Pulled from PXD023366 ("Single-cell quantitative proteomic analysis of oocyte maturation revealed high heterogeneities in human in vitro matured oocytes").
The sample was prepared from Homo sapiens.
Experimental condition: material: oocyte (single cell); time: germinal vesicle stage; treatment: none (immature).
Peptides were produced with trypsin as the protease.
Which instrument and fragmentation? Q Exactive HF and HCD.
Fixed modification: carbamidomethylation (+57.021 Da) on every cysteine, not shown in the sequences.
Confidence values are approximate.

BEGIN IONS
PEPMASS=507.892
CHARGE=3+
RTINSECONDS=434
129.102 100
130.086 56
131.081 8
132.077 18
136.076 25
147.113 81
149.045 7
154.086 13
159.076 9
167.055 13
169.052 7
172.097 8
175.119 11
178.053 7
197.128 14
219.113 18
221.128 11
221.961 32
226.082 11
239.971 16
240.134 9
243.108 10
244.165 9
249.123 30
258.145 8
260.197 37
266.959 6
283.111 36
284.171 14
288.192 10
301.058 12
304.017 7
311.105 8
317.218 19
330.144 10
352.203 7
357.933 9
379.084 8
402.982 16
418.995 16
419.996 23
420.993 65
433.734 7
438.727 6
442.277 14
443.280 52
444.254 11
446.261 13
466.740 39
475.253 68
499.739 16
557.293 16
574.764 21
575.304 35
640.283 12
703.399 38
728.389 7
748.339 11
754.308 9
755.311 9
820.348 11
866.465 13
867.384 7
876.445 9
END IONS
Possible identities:
1. NQMAEKDEYEHK - probable, 90%
Modifications: none
Calculated monoisotopic mass: 1520.6566 Da
Bond coverage: 5 of 11
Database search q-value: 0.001
Species: Homo sapiens
What each peak is: y1-H2O (129.10) | y1-NH3 (130.09) | imm Y (136.08) | y1 (147.11) | b2-NH3 (226.08) | b2 (243.11) | y2 (284.17) | y9 2+ (574.76) | y10 2+ (640.28) | y6 (820.35)
Looks chimeric with: M[+15.9949]YKEEGLK (2+, m/z 507.25): y2 (260.20) | b2 (311.11) | y3 (317.22) | y4 (446.26) | y5 (575.30) | y6 (703.40) | b6 (754.31) | y7 (866.47)